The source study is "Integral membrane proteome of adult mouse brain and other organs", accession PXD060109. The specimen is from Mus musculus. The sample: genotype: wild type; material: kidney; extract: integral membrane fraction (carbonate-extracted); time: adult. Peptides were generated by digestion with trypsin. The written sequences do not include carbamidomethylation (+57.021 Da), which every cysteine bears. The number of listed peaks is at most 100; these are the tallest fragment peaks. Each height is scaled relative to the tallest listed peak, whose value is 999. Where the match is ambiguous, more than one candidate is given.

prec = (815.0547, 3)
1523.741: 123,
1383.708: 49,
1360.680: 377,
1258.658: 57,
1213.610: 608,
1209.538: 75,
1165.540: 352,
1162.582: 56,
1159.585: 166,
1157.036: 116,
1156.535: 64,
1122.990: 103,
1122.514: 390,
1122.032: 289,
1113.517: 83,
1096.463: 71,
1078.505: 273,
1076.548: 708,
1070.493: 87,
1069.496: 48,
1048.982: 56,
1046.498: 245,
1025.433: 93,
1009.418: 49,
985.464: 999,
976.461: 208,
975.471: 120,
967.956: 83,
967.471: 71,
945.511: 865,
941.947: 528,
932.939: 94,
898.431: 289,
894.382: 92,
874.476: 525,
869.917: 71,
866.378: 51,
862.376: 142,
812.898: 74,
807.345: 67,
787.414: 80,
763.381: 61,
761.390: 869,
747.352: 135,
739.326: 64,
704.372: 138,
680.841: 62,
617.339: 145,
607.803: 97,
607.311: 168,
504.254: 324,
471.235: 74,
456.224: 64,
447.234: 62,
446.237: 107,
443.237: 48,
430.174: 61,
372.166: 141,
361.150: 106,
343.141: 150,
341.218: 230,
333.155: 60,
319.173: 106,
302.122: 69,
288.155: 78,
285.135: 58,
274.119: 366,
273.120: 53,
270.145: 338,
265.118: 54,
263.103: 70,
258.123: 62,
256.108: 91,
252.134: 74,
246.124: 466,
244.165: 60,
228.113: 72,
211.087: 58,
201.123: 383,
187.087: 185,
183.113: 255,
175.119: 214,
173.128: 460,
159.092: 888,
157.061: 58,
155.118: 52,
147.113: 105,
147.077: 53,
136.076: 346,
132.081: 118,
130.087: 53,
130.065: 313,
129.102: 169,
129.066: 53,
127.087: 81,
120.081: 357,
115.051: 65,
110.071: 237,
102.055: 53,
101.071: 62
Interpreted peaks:
175.119 y1 +R
319.173 y3 +GS
447.234 y4 +Q
504.254 y5 +G
617.339 y6 +L
704.372 y7 +S
761.390 y8 +G
874.476 y9 +L
945.511 y10 +A
1076.548 y11 +M
1213.610 y12 +H
607.311 y12^2
1360.680 y13 +F
680.841 y13^2
1523.741 y14 +Y
812.898 y15^2 +T
869.917 y16^2 +N
898.431 y17^2 +G
941.947 y18^2 +S
985.464 y19^2 +S
1078.505 y20^2 +W
1165.540 y22^2 +SS
201.123 b2 +IS
288.155 b3 +S
932.939 y18-H2O^2
976.461 y19-H2O^2
1069.496 y20-H2O^2
1113.517 y21-NH3^2
1156.535 y22-H2O^2
183.113 b2-H2O
270.145 b3-H2O
456.224 b4-H2O
173.128 a2
246.124 int SW-CO
256.108 int SW-H2O
265.118 int TY
273.120 int GNT
274.119 int SW
285.135 int FH
343.141 int SSW-H2O
361.150 int SSW
101.071 Q immonium
110.071 H immonium
120.081 F immonium
136.076 Y immonium
159.092 W immonium
1157.036 y22-H2O^2 iso1
Top hit: ISSWSSGNTYFHMALGSLGQGSR
Confidence in the match: 0.99
Mass error: +1.5 ppm | Intensity explained: 71% | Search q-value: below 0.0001 | Precursor neutral mass: 2442.142 Da | Residues the ladder does not order: G21-S22